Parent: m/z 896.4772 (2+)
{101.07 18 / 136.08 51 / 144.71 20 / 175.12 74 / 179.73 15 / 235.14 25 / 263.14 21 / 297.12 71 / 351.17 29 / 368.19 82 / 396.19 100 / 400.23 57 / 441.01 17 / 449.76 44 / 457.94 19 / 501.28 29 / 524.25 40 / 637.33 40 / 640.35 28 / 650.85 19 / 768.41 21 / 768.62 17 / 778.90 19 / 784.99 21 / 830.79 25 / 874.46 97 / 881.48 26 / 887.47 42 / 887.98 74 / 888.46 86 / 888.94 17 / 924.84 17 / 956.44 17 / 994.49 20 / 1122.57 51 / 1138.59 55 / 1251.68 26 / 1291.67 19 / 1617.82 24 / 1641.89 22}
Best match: (pyro)-QANVQIQEIQRTPQR [confident, 99%]
Modifications: cyclisation to pyroglutamate on the N-terminus
Chemical formula: C75H126N26O25
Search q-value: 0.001
Source protein: LINE-1 retrotransposable element ORF1 protein (L1RE1, Q9UN81)
Residues: 192-206
Protein's organism: Homo sapiens
Residues the ladder does not order: Q1-N3, Q7-E8, I9-R11, P13-Q14
Peaks accounted for:
{101.07 18 imm(Q) / 136.08 51 ? / 144.71 20 ? / 175.12 74 y1 / 179.73 15 ? / 235.14 25 ? / 263.14 21 ? / 297.12 71 b3 / 351.17 29 ? / 368.19 82 a4 / 396.19 100 b4 / 400.23 57 y3 / 441.01 17 ? / 449.76 44 y7++ / 457.94 19 ? / 501.28 29 y4 / 524.25 40 b5 / 637.33 40 b6 / 640.35 28 y5-NH3 / 650.85 19 ? / 768.41 21 y6-NH3 / 768.62 17 ? / 778.90 19 ? / 784.99 21 ? / 830.79 25 ? / 874.46 97 ? / 881.48 26 y7-NH3 / 887.47 42 precursor-H2O++ / 887.98 74 precursor-H2O++ isotope / 888.46 86 ? / 888.94 17 ? / 924.84 17 ? / 956.44 17 ? / 994.49 20 ? / 1122.57 51 ? / 1138.59 55 y9-NH3 / 1251.68 26 y10-NH3 / 1291.67 19 b11 / 1617.82 24 b14 / 1641.89 22 ?}

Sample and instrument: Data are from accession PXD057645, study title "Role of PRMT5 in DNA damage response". The sample originates from Homo sapiens. Cleavage enzyme: trypsin. Instrument used: Orbitrap Exploris 240. Fragmentation used: HCD.